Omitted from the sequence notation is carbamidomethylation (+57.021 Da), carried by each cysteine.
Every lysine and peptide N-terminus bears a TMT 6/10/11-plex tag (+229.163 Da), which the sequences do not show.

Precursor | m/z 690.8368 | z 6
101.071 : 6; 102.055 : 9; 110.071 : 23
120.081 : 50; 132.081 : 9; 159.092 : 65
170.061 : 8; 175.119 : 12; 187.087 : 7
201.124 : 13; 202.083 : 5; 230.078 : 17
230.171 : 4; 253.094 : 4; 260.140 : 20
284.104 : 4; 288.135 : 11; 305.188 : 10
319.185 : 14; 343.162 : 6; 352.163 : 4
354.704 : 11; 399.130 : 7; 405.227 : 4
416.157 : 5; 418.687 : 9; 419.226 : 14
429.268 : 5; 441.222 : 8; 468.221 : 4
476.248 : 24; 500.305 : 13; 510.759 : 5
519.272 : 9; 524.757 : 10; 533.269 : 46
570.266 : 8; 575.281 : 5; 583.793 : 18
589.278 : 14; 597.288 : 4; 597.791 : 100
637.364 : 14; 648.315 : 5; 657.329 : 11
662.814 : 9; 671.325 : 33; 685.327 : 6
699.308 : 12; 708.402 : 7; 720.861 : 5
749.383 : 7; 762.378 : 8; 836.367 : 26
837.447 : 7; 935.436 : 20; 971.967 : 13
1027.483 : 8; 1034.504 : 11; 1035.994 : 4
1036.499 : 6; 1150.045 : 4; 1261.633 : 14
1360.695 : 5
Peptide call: AQAHAENNEFVTWNDIQACVDHVNLVVHEEHER
Match confidence: 99%
Modifications: only the fixed ones
Elemental formula: C175[13C]4H268N53[15N]O58S
Theoretical neutral mass: 4138.9507 Da
Error: +6.4 ppm
Intensity explained: 88%
Bonds covered: 23 of 32
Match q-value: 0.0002
From protein: IQ motif containing GTPase activating protein 1 (Iqgap1, A0A8I6AJK7)
Location: 625-657
Species: Rattus norvegicus
Measured neutral mass: 4138.977 Da
Assignments: b9²⁺ (597.791), imm(W) (159.092), imm(F) (120.081), b8²⁺ (533.269), b10²⁺ (671.325), y6 (836.367), b7²⁺ (476.248), imm(H) (110.071), y7 (935.436), internal TW-CO (260.140), internal ND (230.078), b9-NH3²⁺ (589.278), b4²⁺ (319.185), b4 (637.364), y10 (1261.633), b6²⁺ (419.226), b3 (500.305), internal VT (201.124), y16²⁺ (971.967), y5 (699.308), y1 (175.119), y8 (1034.504), internal TW (288.135), b5²⁺ (354.704), b8-NH3²⁺ (524.757), b10-NH3²⁺ (662.814), imm(E) (102.055), y6²⁺ (418.687), y17-NH3²⁺ (1027.483), y4 (570.266), b12-H2O²⁺ (762.378), y3 (441.222), y12²⁺ (749.383), b6 (837.447), b5 (708.402), imm(Q) (101.071), y17²⁺ M+1 (1036.499), internal NDI (343.162), internal WND (416.157), y16³⁺ (648.315), internal ND-CO (202.083), y11 (1360.695), b11²⁺ (720.861), b2 (429.268), whole tag (230.171), y17²⁺ (1035.994), internal DH (253.094), y19²⁺ (1150.045), y7²⁺ (468.221), internal VDH (352.163)

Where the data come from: Taxonomy: Rattus norvegicus. The sample: strain: INS-1E; material: cell lysate; medium: Krebs-Ringer bicarbonate HEPES buffer; extract: TiO2 phosphopeptide-enriched; multiplexed conditions: high glucose 16.7 mM and low glucose 2.5 mM at 5, 30 and 60 min. Digestion of the proteins employed trypsin. Which instrument? LTQ Orbitrap Elite.